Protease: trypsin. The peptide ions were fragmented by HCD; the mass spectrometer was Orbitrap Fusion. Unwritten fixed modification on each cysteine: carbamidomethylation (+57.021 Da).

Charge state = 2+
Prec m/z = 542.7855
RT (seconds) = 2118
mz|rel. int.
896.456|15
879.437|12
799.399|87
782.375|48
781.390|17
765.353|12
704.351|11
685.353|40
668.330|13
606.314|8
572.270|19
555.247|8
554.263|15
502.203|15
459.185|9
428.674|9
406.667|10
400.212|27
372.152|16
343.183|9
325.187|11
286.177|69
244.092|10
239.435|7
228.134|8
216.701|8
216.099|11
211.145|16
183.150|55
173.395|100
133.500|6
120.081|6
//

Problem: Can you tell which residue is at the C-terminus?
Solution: Glycine (G).

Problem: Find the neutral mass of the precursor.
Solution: That works out to 1083.556 Da: (m/z − 1.00728) × 2.

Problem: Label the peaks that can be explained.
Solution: {"286.177": "y3", "244.092": "b2", "372.152": "b3", "459.185": "b4", "572.270": "b5", "685.353": "b6", "799.399": "b7", "896.456": "b8", "554.263": "b5-H2O", "555.247": "b5-NH3", "668.330": "b6-NH3", "781.390": "b7-H2O", "782.375": "b7-NH3", "216.099": "a2", "183.150": "PI-CO internal", "211.145": "PI internal", "228.134": "LN internal", "325.187": "LNP internal"}

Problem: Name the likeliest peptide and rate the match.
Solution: NEQSLLNPIG (prob. 0.99)

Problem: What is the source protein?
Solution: Phage tail sheath protein (FEAC_28460, A0A0D8FR14), residues 378 to 387.

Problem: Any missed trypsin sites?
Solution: Zero missed sites.